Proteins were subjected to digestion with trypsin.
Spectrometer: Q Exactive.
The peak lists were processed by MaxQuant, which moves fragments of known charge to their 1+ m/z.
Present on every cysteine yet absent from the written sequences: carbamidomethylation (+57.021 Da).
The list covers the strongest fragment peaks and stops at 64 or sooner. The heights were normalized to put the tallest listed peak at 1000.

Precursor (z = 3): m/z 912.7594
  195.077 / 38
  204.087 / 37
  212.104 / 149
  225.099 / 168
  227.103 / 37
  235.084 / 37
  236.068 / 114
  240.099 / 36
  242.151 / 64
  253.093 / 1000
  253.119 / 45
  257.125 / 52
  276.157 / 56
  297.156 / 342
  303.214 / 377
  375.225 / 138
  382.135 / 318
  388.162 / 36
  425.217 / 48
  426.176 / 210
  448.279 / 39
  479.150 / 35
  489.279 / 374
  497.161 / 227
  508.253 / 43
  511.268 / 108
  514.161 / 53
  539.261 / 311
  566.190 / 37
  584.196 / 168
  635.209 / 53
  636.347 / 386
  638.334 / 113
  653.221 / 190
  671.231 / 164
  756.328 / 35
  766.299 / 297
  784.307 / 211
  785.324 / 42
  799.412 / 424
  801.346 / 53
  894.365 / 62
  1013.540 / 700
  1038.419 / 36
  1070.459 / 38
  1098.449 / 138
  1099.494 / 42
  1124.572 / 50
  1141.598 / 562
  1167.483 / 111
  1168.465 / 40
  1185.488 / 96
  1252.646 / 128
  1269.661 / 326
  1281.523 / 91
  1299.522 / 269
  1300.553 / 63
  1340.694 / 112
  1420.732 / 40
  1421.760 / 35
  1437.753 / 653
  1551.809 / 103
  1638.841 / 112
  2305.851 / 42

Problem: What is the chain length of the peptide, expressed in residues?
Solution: Its length is 23 residues.

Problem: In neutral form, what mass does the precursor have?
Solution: 2735.256 Da, calculated as (m/z − 1.00728) × 3.

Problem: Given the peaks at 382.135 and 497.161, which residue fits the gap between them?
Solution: The residue mass of aspartate (D) is 115.027, which matches the gap of 115.026.

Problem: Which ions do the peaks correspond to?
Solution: y2 at 303.214, y4 at 489.279, y5 at 636.347, y6 at 799.412, y8 at 1013.540, y9 at 1141.598, y10 at 1269.661, y11 at 1340.694, y12 at 1437.753, y13 at 1551.809, y14 at 1638.841, b2 at 253.093, b3 at 382.135, b4 at 497.161, b5 at 584.196, b6 at 671.231, b7 at 784.307, b9 at 1098.449, b10 at 1185.488, b11 at 1299.522, y9-NH3 at 1124.572, y10-NH3 at 1252.646, y12-NH3 at 1420.732, b2-H2O at 235.084, b4-H2O at 479.150, b5-H2O at 566.190, b6-H2O at 653.221, b7-H2O at 766.299, b8-H2O at 894.365, b10-H2O at 1167.483, b10-NH3 at 1168.465, b11-H2O at 1281.523, a2 at 225.099, a9 at 1070.459, internal NP at 212.104, internal LQ at 242.151, internal QQ at 257.125, internal PAQ at 297.156, internal WSN at 388.162, internal PAQQ at 425.217

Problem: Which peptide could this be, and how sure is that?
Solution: DHEDSSLQWSNPAQQTLYFGEKR
Probability: 0.99
Alternatives: n/a

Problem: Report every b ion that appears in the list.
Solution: b2, b3, b4, b5, b6, b7, b9, b10 and b11.